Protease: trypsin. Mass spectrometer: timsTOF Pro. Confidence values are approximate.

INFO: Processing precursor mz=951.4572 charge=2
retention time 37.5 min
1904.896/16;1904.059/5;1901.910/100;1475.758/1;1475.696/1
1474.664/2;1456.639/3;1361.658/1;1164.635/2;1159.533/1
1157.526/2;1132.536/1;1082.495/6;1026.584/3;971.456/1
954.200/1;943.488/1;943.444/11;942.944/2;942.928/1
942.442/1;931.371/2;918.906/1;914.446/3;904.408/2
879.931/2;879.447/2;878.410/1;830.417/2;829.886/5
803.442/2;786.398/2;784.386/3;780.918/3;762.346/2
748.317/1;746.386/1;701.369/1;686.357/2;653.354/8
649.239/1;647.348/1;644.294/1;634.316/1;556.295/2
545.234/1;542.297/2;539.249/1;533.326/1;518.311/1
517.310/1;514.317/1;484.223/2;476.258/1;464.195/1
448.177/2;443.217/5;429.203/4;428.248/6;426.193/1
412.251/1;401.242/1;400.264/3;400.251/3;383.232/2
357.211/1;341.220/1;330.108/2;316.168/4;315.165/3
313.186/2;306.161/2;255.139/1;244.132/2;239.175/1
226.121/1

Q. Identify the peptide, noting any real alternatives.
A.
#1 SGVAINGFEGGQ(deam)MPLHMR: 0.90

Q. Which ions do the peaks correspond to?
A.
b3-H2O: 226.121
b3: 244.132
y2: 306.161
b4: 315.165
a5: 400.251
y3-NH3: 426.193
b5: 428.248
y3: 443.217
b6: 542.297
y4: 556.295
y5: 653.354
b8: 746.386
y6: 784.386
y15^2: 829.886
b10-H2O: 914.446
p-H2O^2: 942.442
p-NH3^2: 942.944
b11-H2O: 971.456
y13-H2O: 1456.639
y13: 1474.664

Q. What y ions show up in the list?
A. y2, y3, y4, y5, y6, y13 and y15.

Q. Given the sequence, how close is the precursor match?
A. The calculated value is m/z 951.4535, and the resulting error is +3.9 ppm.

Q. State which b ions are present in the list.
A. b3, b4, b5, b6 and b8.